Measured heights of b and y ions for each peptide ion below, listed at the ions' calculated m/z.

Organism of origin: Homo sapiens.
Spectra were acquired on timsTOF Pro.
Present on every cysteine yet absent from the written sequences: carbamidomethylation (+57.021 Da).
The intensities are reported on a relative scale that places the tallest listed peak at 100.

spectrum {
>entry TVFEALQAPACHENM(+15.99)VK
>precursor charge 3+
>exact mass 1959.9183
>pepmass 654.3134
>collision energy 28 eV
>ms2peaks
548.271 55 = b5 / 586.763 66 = y10++ / 650.792 8 = y11++ / 742.853 62 = y13++ / 860.451 100 = b8 / 880.908 53 = y15++
1300.577 48 = y11
}

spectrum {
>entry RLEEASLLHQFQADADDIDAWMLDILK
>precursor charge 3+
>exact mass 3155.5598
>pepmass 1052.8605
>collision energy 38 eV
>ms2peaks
373.281 40 = y3 / 488.308 27 = y4 / 589.320 97 = b10++ / 601.392 34 = y5 / 662.854 89 = b11++ / 726.883 54 = b12++
762.402 78 = b13++ / 799.431 59 = b7 / 855.434 32 = b15++ / 912.515 50 = b8 / 912.947 74 = b16++ / 970.461 63 = b17++
1027.003 59 = b18++ / 1054.504 100 = y18++ / 1120.035 76 = b20++
}

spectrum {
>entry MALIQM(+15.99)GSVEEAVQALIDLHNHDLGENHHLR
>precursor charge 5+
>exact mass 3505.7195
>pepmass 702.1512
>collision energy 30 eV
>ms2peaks
316.169 76 = b3 / 338.686 100 = y5++ / 425.262 36 = y3 / 429.253 65 = b4 / 488.260 19 = y8++ / 557.312 49 = b5
562.321 51 = y4 / 614.302 68 = y10++ / 676.364 88 = y5 / 704.347 79 = b6 / 739.853 45 = y12++ / 761.368 46 = b7
796.395 36 = y13++ / 848.400 7 = b8 / 853.909 95 = y14++ / 862.428 65 = y7 / 910.451 76 = y15++ / 947.469 8 = b9
966.993 87 = y16++ / 975.512 36 = y8 / 1002.512 85 = y17++ / 1066.541 40 = y18++ / 1076.511 7 = b10 / 1090.539 32 = y9
1140.572 50 = b21++ / 1151.594 60 = y20++ / 1205.554 21 = b11 / 1276.591 20 = b12
}